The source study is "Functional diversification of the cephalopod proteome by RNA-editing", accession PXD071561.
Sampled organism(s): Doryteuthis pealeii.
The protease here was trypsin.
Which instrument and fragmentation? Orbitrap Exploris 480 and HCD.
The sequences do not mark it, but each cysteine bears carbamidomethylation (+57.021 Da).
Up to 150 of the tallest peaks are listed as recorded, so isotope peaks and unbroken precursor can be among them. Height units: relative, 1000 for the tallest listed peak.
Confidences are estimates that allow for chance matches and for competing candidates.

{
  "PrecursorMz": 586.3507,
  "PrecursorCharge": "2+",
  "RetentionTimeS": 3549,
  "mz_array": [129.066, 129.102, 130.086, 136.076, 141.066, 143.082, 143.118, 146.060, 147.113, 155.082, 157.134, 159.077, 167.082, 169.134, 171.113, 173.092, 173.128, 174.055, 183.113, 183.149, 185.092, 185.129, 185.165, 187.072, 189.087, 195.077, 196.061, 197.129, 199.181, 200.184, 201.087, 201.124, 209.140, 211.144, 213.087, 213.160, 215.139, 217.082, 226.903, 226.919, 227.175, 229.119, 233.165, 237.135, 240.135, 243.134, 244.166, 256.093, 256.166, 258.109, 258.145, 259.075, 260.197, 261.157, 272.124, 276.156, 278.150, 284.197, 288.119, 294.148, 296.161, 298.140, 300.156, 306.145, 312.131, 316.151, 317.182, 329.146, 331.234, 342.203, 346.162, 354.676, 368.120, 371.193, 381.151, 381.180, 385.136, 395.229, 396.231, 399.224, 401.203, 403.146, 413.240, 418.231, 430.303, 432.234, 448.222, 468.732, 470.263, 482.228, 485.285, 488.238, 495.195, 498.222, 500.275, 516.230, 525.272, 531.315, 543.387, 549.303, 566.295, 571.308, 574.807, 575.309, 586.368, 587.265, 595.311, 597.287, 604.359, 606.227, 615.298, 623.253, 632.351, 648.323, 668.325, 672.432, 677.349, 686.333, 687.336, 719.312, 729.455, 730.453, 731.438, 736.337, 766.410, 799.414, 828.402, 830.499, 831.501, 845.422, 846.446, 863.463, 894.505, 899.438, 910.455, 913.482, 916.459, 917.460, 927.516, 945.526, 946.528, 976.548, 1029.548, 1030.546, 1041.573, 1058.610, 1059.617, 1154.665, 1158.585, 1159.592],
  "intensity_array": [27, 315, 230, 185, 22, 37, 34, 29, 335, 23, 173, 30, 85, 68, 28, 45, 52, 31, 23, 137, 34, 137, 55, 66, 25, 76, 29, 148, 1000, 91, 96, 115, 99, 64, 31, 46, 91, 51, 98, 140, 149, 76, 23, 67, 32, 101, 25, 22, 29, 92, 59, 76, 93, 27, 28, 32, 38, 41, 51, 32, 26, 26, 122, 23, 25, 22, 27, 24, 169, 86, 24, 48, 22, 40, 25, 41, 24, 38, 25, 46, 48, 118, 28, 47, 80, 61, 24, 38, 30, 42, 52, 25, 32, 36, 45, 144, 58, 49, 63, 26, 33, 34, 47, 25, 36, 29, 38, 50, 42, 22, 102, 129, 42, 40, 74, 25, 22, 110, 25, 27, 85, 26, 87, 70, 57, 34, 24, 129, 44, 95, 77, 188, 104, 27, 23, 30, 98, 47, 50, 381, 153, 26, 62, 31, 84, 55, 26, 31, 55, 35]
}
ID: LIDTGELVAIK
Estimated probability: 99%
Modified residues: none; Molecular formula: C53H94N12O17; Explained intensity: 39%; Cleavages seen: 10 of 10; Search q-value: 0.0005; From protein: Glycogen synthase kinase 3 (GSK3, A0A8E6P5B8); Neutral mass: 1170.687 Da; Order not shown by the fragments: none
Interpreted peaks:
147.113: y1
260.197: y2
331.234: y3
430.303: y4
543.387: y5
672.432: y6
729.455: y7
830.499: y8
945.526: y9
1058.610: y10
227.175: b2
342.203: b3
500.275: b5
129.102: y1-H2O
130.086: y1-NH3
927.516: y9-H2O
199.181: a2
284.197: LVA internal
288.119: TGE internal
300.156: GEL internal
399.224: GELV internal
401.203: TGEL internal
403.146: DTGE internal
413.240: ELVA internal
200.184: a2 iso1
730.453: y7 iso1
831.501: y8 iso1
946.528: y9 iso1
1059.617: y10 iso1